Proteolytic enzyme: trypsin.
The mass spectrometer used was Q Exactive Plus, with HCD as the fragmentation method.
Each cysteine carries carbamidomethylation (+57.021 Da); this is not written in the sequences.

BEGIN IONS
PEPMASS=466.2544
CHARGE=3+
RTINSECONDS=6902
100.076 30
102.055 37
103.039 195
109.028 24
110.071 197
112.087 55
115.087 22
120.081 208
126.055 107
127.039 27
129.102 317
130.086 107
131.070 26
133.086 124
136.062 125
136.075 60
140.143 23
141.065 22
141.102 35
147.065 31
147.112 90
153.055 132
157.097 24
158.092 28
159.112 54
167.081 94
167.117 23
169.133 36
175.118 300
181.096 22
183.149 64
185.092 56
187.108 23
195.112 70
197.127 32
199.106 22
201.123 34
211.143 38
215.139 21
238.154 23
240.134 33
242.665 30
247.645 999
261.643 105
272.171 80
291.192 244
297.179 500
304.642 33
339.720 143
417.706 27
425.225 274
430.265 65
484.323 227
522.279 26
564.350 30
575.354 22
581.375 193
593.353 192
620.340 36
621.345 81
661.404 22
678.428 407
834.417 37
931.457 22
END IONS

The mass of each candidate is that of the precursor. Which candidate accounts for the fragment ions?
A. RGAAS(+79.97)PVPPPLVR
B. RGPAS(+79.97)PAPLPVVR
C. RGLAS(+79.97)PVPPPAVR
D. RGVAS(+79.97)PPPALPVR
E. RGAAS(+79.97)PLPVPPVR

Option A, RGAAS(+79.97)PVPPPLVR.

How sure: 99%
Labelled peaks: imm R-NH3 (112.087), y1-NH3 (158.092), y1 (175.118), y4^2 (242.665), b6-H3PO4^2 (261.643), y5^2 (291.192), y6^2 (339.720), b5-H3PO4 (425.225), y4 (484.323), b6-H3PO4 (522.279), y5-NH3 (564.350), y5 (581.375), b7-H3PO4 (621.345), y6-NH3 (661.404), y6 (678.428)